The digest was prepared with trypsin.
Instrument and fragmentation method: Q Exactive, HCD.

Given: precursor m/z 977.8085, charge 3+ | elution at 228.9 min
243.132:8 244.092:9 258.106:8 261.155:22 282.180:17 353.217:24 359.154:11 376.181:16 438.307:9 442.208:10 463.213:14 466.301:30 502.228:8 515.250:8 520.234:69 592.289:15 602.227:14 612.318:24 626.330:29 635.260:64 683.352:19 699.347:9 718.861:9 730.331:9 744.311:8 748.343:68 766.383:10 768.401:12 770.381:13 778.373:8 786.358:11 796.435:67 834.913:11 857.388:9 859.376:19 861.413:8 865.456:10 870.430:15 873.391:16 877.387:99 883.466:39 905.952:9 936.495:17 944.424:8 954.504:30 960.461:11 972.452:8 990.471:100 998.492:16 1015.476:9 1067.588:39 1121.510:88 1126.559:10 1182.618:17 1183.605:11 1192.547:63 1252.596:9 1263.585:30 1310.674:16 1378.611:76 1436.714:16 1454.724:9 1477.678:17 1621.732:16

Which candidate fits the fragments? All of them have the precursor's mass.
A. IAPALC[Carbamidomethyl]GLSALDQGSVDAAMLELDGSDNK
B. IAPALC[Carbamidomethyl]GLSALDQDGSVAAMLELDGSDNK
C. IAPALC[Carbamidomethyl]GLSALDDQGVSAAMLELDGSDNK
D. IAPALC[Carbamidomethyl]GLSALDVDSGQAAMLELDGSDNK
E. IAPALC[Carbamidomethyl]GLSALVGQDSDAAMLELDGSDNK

A, IAPALC[Carbamidomethyl]GLSALDQGSVDAAMLELDGSDNK. Matched b and y ions: 26 for A, 23 for B, 21 for C, 21 for D and 21 for E.

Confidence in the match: secure, 99%
Fragment matches:
y9 990.471
y8 877.387
y10 1121.510
y13 1378.611
y5 520.234
y7 748.343
b8 796.435
y6 635.260
y11 1192.547
b11 1067.588
b9 883.466
b10 954.504
b5 466.301
y12 1263.585
b6 626.330
int. PALC[Carbamidomethyl]GL 612.318
b4 353.217
y2 261.155
b7 683.352
y8-H2O 859.376
b3 282.180
y14 1477.678
b12 1182.618
b10-H2O 936.495
y3 376.181
b13 1310.674
b15-H2O 1436.714
y16 1621.732
y4 463.213
y3-NH3 359.154
int. PALC[Carbamidomethyl] 442.208
b9-H2O 865.456
y7-H2O 730.331
int. DQ 244.092
b15 1454.724
a5 438.307
y5-H2O 502.228
int. DAA 258.106
y9-H2O 972.452
int. LE 243.132